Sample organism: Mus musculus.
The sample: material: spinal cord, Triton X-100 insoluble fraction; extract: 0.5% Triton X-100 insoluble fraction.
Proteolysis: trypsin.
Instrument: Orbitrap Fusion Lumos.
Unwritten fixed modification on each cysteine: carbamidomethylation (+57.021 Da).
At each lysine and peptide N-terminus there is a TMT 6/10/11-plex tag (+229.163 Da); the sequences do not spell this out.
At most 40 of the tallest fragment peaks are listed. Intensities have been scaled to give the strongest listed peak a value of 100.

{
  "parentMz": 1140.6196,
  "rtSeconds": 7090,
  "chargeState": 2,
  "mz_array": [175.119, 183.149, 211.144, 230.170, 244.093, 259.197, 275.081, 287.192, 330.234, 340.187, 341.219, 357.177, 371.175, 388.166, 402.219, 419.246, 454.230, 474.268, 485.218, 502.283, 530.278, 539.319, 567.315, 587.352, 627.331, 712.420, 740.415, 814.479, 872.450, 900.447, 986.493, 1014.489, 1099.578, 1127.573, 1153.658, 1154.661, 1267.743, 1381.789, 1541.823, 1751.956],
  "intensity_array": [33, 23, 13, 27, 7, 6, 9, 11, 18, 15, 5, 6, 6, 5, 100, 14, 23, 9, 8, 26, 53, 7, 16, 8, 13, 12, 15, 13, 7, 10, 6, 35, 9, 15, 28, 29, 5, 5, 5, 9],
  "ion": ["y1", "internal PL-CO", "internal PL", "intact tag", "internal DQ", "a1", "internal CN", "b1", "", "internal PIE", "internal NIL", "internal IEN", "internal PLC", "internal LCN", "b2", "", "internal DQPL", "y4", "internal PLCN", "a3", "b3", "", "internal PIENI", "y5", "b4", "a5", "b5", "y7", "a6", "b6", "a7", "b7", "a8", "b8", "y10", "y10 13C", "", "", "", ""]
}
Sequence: GDQPLCNIPIENILAVER
Certainty: 99%
Mods: only the fixed ones; Monoisotopic mass: 2279.2147 Da; Mass error: +4.4 ppm; Share of listed intensity explained: 91%; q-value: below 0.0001; Protein: Ras GTPase-activating protein 3 (Rasa3, Q60790); Species: Mus musculus; Measured neutral mass: 2279.225 Da; Order not shown by the fragments: P9-E11, N12-I13, A15-E17